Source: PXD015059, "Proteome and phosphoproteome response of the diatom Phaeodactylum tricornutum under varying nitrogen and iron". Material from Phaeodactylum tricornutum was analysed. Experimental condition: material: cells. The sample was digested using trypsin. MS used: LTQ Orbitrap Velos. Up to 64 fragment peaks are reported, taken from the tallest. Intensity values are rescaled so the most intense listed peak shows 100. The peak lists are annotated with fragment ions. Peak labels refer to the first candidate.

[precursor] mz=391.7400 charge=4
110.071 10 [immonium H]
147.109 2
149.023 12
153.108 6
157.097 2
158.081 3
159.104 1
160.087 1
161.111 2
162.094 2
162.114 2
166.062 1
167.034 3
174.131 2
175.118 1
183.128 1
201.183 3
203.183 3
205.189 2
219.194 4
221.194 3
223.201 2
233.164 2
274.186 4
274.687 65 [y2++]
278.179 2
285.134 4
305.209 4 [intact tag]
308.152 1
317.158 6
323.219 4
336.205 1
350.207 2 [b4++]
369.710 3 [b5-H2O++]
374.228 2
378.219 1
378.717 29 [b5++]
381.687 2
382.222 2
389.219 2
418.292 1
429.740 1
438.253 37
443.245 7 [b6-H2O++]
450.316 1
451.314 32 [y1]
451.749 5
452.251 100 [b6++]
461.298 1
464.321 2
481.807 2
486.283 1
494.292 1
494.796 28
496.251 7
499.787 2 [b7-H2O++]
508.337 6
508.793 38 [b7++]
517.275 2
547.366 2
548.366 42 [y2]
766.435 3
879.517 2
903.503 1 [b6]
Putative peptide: (+304.21)-HGSLGFLPK(+304.21) [high, 90%]
Mods: an iTRAQ 8-plex tag on the N-terminus and an iTRAQ 8-plex tag on K9
Formula: C59[13C]14H118N18[15N]2O17
Monoisotopic mass: 1562.9394 Da
Mass error: -5.4 ppm
Explained intensity: 63%
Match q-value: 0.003
From protein: 60S ribosomal protein L3 (PHATR_13361, B5Y405)
Residues: 10-18
Order not fixed by the main ion series: H1-L4